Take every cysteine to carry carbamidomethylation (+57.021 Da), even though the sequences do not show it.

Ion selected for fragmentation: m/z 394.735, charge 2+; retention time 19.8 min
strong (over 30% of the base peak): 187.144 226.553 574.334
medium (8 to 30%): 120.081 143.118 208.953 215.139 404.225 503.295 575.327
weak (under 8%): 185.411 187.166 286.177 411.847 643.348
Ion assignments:
ion	m/z
y4	404.23
y5	503.30
y6	574.33
b2	215.14
b3	286.18
a2	187.14
Candidate: TIAVGATR
Probability: 0.75
Other contenders: nothing close
Observed mass: 787.455 Da

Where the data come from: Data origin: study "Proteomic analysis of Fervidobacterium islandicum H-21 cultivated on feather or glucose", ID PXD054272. The biological material was derived from Fervidobacterium islandicum. Sample details: strain: H-21; genome: CP126499. Digestion was done with trypsin. Which instrument? Orbitrap Exploris 480.